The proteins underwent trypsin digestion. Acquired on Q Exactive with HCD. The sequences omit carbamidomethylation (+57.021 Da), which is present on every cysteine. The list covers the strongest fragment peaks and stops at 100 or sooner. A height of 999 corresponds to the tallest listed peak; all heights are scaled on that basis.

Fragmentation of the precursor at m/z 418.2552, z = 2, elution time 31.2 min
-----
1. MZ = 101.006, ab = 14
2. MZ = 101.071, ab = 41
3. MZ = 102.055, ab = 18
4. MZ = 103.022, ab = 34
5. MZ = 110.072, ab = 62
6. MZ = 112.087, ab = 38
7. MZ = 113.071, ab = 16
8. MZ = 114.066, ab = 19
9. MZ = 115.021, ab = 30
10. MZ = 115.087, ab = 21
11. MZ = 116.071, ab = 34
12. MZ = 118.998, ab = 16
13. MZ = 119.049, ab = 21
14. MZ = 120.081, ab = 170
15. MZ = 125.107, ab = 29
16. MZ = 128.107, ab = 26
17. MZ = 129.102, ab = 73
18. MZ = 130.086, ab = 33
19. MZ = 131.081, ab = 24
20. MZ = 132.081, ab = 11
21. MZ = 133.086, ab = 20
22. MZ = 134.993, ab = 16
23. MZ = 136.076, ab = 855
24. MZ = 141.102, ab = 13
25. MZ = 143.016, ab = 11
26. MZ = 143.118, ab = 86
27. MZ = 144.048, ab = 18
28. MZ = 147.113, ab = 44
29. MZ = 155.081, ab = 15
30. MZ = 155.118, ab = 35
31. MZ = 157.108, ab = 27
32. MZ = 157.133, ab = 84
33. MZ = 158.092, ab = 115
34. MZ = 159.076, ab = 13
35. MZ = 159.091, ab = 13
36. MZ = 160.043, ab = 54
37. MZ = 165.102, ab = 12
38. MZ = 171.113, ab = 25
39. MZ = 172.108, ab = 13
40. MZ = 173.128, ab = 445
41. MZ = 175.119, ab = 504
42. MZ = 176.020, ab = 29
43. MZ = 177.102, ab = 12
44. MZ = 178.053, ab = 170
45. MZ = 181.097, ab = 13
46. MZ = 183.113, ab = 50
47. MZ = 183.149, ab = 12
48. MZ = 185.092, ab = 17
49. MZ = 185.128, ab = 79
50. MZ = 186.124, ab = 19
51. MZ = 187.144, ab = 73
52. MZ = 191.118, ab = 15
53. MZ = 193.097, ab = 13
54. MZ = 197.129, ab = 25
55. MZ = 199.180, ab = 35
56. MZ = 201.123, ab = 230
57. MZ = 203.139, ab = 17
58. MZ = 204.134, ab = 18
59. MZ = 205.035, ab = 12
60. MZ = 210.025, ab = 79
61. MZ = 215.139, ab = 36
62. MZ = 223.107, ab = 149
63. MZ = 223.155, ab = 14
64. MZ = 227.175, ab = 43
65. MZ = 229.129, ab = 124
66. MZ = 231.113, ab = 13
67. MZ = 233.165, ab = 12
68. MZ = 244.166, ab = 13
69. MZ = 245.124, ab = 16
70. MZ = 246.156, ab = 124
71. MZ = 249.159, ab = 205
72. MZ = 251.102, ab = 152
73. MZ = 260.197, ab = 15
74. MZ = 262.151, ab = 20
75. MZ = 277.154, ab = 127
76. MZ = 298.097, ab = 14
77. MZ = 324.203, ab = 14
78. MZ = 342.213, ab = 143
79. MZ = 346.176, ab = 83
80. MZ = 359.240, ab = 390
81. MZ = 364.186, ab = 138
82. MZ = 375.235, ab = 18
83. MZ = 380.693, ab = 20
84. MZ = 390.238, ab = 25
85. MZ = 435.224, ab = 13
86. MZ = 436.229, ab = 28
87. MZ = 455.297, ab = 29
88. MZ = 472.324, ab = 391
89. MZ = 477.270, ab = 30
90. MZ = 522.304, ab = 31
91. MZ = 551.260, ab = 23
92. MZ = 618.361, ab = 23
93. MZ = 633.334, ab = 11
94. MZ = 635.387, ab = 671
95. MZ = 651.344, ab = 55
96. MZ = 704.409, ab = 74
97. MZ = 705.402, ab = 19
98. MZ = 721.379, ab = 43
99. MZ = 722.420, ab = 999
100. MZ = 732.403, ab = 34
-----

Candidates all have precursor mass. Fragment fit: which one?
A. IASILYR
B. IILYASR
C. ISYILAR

C (ISYILAR). Looking at matched b and y ions, we get 3 for A, 4 for B and 9 for C.

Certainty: 99%
Fragment ions:
* 112.087 = R-NH3 immonium
* 136.076 = Y immonium
* 157.108 = y1-H2O
* 157.133 = internal LA-CO
* 158.092 = y1-NH3
* 173.128 = a2
* 175.119 = y1
* 183.113 = b2-H2O
* 185.128 = internal LA
* 199.180 = internal IL-CO
* 201.123 = b2
* 223.107 = internal SY-CO
* 227.175 = internal IL
* 229.129 = y2-NH3
* 246.156 = y2
* 249.159 = internal YI-CO
* 251.102 = internal SY
* 277.154 = internal YI
* 342.213 = y3-NH3
* 346.176 = b3-H2O
* 359.240 = y3
* 364.186 = b3
* 390.238 = internal YIL
* 455.297 = y4-NH3
* 472.324 = y4
* 477.270 = b4
* 618.361 = y5-NH3
* 635.387 = y5
* 704.409 = y6-H2O
* 722.420 = y6